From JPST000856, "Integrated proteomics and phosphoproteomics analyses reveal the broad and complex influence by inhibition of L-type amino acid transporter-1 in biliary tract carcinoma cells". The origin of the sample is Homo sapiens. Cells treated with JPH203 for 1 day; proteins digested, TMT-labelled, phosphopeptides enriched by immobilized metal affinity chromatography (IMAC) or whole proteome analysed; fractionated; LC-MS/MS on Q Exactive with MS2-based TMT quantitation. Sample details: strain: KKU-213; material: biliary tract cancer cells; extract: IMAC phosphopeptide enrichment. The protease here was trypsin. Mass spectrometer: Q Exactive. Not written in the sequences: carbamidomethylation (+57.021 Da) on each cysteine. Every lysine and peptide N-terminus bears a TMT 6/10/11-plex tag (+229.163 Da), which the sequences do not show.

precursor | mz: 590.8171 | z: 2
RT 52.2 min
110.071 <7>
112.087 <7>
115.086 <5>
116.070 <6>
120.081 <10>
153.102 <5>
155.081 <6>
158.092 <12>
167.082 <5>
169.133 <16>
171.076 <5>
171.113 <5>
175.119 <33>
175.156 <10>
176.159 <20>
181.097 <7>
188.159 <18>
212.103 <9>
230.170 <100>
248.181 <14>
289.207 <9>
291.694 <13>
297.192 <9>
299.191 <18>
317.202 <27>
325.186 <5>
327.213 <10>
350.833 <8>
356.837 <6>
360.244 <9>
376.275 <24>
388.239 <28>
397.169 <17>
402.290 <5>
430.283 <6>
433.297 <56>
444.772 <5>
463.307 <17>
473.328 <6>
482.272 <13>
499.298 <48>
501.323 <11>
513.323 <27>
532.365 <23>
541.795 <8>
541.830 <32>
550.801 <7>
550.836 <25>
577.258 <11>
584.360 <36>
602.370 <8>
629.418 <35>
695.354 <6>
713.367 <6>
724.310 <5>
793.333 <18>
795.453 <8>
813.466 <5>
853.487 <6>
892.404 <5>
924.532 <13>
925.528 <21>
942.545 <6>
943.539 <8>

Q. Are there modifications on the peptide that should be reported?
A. Affirmative: phosphorylation on T4.

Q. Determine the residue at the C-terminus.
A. Arginine, R.

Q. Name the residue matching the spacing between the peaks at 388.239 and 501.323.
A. A difference of 113.084 is observed; it matches leucine or isoleucine (L/I), residue mass 113.084.

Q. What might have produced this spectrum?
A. SAIT[+79.9663]PGGLR (very strong)

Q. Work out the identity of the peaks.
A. [(112.087, "imm. R-NH3"), (158.092, "y1-NH3"), (175.119, "y1"), (212.103, "internal PGG"), (230.170, "whole tag"), (289.207, "a1"), (317.202, "b1"), (325.186, "internal PGGL"), (327.213, "y3-H2O"), (360.244, "a2"), (388.239, "b2"), (473.328, "a3"), (482.272, "y5-NH3"), (499.298, "y5"), (501.323, "b3"), (541.830, "precursor-H3PO4++"), (584.360, "b4-H3PO4"), (795.453, "b7-H3PO4")]

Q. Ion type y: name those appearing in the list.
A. y1 and y5.